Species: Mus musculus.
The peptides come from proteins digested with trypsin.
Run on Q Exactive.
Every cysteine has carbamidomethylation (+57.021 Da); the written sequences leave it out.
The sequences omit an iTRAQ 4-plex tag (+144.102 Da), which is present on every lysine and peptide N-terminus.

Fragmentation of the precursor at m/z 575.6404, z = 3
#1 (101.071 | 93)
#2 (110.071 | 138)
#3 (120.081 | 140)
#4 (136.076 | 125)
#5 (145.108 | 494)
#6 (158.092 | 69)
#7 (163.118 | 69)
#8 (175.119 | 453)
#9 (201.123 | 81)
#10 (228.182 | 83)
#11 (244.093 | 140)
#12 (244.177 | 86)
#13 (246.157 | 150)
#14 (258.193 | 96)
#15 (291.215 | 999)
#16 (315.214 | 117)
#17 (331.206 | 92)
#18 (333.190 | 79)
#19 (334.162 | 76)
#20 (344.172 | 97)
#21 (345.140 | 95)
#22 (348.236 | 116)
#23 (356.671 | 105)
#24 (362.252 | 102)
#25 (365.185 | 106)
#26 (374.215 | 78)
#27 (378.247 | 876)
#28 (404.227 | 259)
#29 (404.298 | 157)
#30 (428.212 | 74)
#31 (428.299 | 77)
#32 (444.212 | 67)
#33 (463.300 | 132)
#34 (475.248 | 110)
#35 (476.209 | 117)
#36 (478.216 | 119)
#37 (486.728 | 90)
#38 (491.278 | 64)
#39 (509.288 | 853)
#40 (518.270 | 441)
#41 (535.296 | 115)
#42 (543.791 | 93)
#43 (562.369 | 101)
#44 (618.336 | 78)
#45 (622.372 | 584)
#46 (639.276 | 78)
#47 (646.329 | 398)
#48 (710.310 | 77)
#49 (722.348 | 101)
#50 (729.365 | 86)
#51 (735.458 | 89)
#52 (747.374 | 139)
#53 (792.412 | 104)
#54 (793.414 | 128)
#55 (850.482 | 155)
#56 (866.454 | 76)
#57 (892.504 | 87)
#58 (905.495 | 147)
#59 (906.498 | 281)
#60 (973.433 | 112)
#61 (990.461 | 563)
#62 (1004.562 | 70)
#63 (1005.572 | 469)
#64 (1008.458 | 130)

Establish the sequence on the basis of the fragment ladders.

Precursor record: m/z 575.6404 | charge 3+ | neutral mass 1723.899 Da.

From the C-terminus, the y series, with water plus one proton (19.018) as its origin:
y1 291.215: +272.197 = K(+144.10)
y2 378.247: +87.032 = S
y3 509.288: +131.041 = M
y4 622.372: +113.084 = L/I
y5 735.458: +113.086 = L/I
y6 850.482: +115.024 = D
From the last y ion to the intact peptide (MH+): 874.42 = a gap that this step does not resolve

b ladder (N-terminus first), start = proton (1.007):
b1 246.157: +245.150 = T with the terminal +144.10
b2 333.190: +87.033 = S
b3 404.227: +71.037 = A
b4 518.270: +114.043 = N
b5 646.329: +128.059 = Q
b6 747.374: +101.045 = T
b8 990.461: +243.087 = possibly D + Q, or E + N, or G + W (order not shown)

Between the cleavages of b 747.374 and y 850.482, by the precursor mass: 128.06 = Q

Match: TSANQTQDIIMSK, calculated mass 1723.902 Da. The masses do not tell L from I, so that choice is not read from the ladders.

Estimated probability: 99%
Fragment matches:
| m/z | ion |
|---|---|
| 101.071 | immonium Q |
| 145.108 | tag ion |
| 244.093 | internal QD |
| 246.157 | b1 |
| 291.215 | y1 |
| 333.190 | b2 |
| 345.140 | internal TQD |
| 378.247 | y2 |
| 404.227 | b3 |
| 491.278 | y3-H2O |
| 509.288 | y3 |
| 518.270 | b4 |
| 618.336 | a5 |
| 622.372 | y4 |
| 646.329 | b5 |
| 729.365 | b6-H2O |
| 735.458 | y5 |
| 747.374 | b6 |
| 850.482 | y6 |
| 973.433 | b8-NH3 |
| 990.461 | b8 |